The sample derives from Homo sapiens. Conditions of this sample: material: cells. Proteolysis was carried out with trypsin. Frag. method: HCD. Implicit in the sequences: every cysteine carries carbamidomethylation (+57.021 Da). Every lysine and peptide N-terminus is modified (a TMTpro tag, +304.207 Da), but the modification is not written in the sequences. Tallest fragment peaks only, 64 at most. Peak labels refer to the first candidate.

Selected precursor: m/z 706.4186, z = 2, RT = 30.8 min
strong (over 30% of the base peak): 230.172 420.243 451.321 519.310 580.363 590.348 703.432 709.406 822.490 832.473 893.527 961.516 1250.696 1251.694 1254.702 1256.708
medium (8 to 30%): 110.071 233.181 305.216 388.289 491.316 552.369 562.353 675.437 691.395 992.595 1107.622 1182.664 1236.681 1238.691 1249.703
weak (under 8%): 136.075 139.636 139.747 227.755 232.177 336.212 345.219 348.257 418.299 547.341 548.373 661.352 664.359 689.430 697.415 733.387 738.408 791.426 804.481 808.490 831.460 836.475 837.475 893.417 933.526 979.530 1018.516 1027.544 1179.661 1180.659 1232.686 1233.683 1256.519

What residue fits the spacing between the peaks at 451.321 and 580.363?
Taking the difference yields 129.042, in agreement with glutamate (E), residue mass 129.043.

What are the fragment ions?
[(451.321, "y1"), (580.363, "y2"), (709.406, "y3"), (822.490, "y4"), (893.527, "y5"), (992.595, "y6"), (420.243, "b1"), (519.310, "b2"), (590.348, "b3"), (703.432, "b4"), (832.473, "b5"), (961.516, "b6"), (691.395, "y3-H2O"), (804.481, "y4-H2O"), (491.316, "a2"), (562.353, "a3"), (675.437, "a4"), (933.526, "a6"), (697.415, "precursor-H2O++"), (305.216, "intact tag")]

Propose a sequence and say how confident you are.
DVAIEEK
Probability: 99%
Alternative assignments: none in contention

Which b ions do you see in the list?
b1, b2, b3, b4, b5 and b6.